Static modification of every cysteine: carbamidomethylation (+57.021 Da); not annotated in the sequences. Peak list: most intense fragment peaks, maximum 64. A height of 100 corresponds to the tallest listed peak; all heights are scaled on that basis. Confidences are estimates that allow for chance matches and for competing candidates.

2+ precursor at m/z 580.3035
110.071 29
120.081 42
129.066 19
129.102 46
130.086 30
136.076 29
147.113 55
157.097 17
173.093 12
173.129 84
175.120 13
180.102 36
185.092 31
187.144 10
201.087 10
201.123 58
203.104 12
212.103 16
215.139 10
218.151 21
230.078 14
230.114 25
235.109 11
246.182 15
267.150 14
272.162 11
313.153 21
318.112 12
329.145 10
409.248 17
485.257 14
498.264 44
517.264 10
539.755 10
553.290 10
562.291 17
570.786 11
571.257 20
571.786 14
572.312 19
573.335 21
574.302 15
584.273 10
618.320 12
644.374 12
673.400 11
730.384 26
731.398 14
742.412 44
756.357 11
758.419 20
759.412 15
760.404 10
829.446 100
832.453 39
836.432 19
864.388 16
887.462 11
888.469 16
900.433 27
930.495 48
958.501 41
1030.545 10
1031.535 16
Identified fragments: 147.113: y1 +K, 246.182: y2 +V, 409.248: y3 +Y, 572.312: y4 +Y, 742.412: y6 +GL, 829.446: y7 +S, 930.495: y8 +T, 1031.535: y9 +T, 129.066: b2 +GA, 230.114: b3 +T, 129.102: y1-18, 130.086: y1-17, 212.103: b3-18, 313.153: b4-18, 571.786: p-17^2, 136.076: immonium Y
Suggested sequence: GATTSGLYYVK (0.99)
Mods: none; Calculated mass: 1158.5921 Da; Precursor error: +0.3 ppm; Matched intensity: 35%; Bonds covered: 8 of 10

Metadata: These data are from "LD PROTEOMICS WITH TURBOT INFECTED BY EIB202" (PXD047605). The sample was taken from Scophthalmus maximus. Recorded for this sample: material: liver lipid droplets; time: 48 hours post-injection; treatment: PBS injection (control). Cleavage enzyme: trypsin. These are HCD spectra acquired on Q Exactive HF.